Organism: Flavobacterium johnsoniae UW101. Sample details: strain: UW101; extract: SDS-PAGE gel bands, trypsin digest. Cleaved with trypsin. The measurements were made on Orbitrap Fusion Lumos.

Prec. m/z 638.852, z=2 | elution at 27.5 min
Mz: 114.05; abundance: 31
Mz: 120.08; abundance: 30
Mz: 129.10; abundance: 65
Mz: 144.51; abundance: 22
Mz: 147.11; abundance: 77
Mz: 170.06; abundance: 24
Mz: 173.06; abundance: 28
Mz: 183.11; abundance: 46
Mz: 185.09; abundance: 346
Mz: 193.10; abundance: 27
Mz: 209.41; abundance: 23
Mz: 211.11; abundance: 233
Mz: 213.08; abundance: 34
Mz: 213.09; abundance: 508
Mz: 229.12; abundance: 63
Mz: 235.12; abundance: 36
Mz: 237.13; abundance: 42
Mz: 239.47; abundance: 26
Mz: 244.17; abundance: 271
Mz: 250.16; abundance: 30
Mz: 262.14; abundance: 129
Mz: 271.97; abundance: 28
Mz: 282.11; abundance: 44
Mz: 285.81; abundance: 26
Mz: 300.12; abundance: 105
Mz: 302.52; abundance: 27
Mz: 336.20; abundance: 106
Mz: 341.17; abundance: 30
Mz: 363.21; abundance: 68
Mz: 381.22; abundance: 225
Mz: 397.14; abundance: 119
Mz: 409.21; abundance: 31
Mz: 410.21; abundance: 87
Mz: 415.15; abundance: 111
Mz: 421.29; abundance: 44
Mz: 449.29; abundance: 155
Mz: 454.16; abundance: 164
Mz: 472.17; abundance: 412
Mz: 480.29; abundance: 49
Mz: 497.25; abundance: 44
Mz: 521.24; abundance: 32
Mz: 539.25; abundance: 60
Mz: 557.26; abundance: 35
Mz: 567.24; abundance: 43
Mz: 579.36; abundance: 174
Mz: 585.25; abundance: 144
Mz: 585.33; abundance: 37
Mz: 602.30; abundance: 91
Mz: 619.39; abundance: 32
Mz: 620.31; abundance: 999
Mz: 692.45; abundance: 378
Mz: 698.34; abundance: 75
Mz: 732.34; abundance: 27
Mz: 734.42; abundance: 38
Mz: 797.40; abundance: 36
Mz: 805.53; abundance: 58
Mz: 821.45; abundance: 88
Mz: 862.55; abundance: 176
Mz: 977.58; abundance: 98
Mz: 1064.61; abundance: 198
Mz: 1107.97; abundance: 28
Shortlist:
  [Delta:H(2)C(2)]-ADSDGIIVVHPK (prob. 90%)
Modified residues: an acetaldehyde adduct on the N-terminus
Monoisotopic mass: 1275.6823 Da
Explained intensity: 64%
Backbone bonds with an ion: 10 of 11
Source protein: Hypothetical lipoprotein (Fjoh_0561, A5FMH4)
Precursor neutral mass: 1275.689 Da
Stretches of unproven order: A1-D2
Peak labels: 147.11: y1 | 244.17: y2 | 381.22: y3 | 480.29: y4 | 579.36: y5 | 692.45: y6 | 805.53: y7 | 862.55: y8 | 977.58: y9 | 1064.61: y10 | 213.09: b2 | 300.12: b3 | 415.15: b4 | 472.17: b5 | 585.25: b6 | 698.34: b7 | 797.40: b8 | 129.10: y1-18 | 363.21: y3-18 | 282.11: b3-18 | 397.14: b4-18 | 454.16: b5-18 | 567.24: b6-18 | 185.09: a2 | 557.26: a6 | 173.06: internal DG | 235.12: internal HP | 237.13: internal VH | 336.20: internal VVH | 449.29: internal IVVH